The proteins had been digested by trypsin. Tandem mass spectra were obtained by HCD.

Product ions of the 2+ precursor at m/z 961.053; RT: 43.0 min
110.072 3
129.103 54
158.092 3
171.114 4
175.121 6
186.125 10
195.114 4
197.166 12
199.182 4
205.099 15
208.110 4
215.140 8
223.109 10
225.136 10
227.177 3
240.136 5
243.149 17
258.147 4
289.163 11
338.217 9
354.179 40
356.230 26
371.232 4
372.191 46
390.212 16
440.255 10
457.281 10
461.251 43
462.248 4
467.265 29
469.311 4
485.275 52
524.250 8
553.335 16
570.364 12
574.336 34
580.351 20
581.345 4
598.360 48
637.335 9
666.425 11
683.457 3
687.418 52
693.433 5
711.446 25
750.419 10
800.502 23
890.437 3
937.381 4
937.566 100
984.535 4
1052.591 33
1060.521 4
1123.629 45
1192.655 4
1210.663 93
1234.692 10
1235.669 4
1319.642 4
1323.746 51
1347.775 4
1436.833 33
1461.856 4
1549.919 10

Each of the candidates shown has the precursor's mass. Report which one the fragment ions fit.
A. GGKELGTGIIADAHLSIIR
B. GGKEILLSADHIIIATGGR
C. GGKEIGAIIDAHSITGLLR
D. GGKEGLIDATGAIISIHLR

Choose B, GGKEILLSADHIIIATGGR. Matched ions (b and y): 6 for A, 22 for B, 6 for C and 4 for D.

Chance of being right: 99%
Interpreted peaks: 110.072 H immonium, 158.092 y1-NH3, 175.121 y1, 186.125 internal GK, 199.182 internal IL-CO, 225.136 b3-H2O, 227.177 internal IL, 240.136 internal KE-H2O, 243.149 b3, 258.147 internal KE, 289.163 y3, 354.179 b4-H2O, 371.232 internal KEI, 372.191 b4, 390.212 y4, 457.281 a5, 461.251 y5, 467.265 b5-H2O, 485.275 b5, 570.364 a6, 574.336 y6, 580.351 b6-H2O, 598.360 b6, 687.418 y7, 693.433 b7-H2O, 711.446 b7, 800.502 y8, 937.566 y9, 984.535 b10, 1052.591 y10, 1123.629 y11, 1192.655 y12-H2O, 1210.663 y12, 1234.692 b12, 1323.746 y13, 1347.775 b13, 1436.833 y14, 1549.919 y15